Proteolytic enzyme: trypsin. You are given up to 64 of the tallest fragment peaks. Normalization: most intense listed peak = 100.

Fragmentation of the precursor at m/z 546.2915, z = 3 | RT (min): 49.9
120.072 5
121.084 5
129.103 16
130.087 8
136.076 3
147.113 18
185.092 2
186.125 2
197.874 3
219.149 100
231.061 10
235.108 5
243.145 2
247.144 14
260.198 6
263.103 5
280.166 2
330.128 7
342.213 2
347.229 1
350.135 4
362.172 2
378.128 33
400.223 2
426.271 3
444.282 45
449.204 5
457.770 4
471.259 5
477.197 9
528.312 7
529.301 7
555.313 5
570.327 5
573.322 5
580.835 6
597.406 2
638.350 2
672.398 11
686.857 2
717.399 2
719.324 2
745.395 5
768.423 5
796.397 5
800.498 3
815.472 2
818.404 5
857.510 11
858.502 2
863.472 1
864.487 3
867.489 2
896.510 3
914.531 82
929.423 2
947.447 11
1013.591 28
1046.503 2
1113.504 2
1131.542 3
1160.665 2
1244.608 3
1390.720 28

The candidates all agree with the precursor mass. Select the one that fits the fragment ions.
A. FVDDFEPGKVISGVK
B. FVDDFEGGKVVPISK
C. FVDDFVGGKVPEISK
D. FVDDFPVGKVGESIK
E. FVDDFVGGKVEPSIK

Candidate E: FVDDFVGGKVEPSIK.

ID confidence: very strong
Annotated peaks: y1-H2O = 129.103 | y1-NH3 = 130.087 | y1 = 147.113 | PS internal = 185.092 | GK internal = 186.125 | a2 = 219.149 | DD internal = 231.061 | DF-CO internal = 235.108 | GGK internal = 243.145 | b2 = 247.144 | y2 = 260.198 | DF internal = 263.103 | VDD internal = 330.128 | VGGK internal = 342.213 | y3 = 347.229 | b3 = 362.172 | DDF internal = 378.128 | y4-H2O = 426.271 | y4 = 444.282 | a4 = 449.204 | y9^2 = 457.770 | b4 = 477.197 | y5-H2O = 555.313 | y5 = 573.322 | y11^2 = 580.835 | y12^2 = 638.350 | y6 = 672.398 | y13-H2O^2 = 686.857 | y14^2 = 745.395 | y7 = 800.498 | y8 = 857.510 | y9-H2O = 896.510 | y9 = 914.531 | b9-H2O = 947.447 | y10 = 1013.591 | y11 = 1160.665 | y13 = 1390.720